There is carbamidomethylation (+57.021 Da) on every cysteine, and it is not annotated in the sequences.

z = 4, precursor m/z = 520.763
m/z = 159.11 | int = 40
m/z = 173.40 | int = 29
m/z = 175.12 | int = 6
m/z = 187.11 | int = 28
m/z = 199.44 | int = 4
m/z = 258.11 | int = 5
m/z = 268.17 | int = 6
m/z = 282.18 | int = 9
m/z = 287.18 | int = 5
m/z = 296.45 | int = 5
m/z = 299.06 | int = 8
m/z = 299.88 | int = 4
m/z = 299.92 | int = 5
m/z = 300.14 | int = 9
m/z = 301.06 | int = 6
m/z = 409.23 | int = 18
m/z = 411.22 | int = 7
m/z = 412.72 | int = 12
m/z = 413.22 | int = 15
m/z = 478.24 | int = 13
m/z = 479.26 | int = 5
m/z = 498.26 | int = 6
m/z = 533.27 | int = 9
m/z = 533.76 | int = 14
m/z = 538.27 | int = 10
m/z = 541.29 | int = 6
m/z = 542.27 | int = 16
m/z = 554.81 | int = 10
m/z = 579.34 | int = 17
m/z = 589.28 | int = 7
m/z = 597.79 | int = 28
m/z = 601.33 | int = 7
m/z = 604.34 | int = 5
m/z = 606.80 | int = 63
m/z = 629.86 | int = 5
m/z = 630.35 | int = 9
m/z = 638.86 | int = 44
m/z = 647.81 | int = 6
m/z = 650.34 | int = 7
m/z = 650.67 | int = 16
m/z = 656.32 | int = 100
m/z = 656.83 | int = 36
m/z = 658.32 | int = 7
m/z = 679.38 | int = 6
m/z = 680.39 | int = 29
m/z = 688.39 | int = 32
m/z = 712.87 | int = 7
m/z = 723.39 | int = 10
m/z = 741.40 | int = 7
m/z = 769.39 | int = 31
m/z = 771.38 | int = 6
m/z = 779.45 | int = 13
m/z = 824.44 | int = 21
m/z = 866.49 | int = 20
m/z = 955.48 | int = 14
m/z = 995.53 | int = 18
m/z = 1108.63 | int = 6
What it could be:
1. MPAIQDLVQ[Deamidated]QMTGKEPHR	0.95
2. MPAIQDLVQQ[Deamidated]MTGKEPHR	0.05
Same sequence; the site is what is uncertain.
Mods: deamidation on Q9; Formula: C88H146N26O28S2; Bonds covered: 13 of 17; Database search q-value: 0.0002; Residues whose order the peaks leave open: P2-A3, Q5-D6, G13-K14, P16-H17
Peak labels (first sequence): 656.32 [y11++], 606.80 [y10++], 769.39 [b7], 597.79 [y10-H2O++], 824.44 [y7], 409.23 [y3], 542.27 [y9++], 413.22 [b4], 955.48 [y8], 533.76 [y9-NH3++], 478.24 [y8++], 412.72 [y7++], 538.27 [y4], 723.39 [y6], 282.18 [int(PAI)], 300.14 [b3], 533.27 [y9-H2O++], 712.87 [y12++], 741.40 [a7], 650.34 [y17+++], 647.81 [y11-NH3++], 175.12 [y1], 258.11 [int(Q[Deamidated]Q)]

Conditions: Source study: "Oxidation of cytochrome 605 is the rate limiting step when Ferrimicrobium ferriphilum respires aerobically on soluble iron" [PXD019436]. The sample was taken from Ferrimicrobium acidiphilum DSM 19497. The sample: run type: fraction series; strain: DSM 19497; material: cells; fraction: basic reverse phase fraction 04. Digest: trypsin. Acquisition details: instrument Orbitrap Fusion, fragmentation HCD.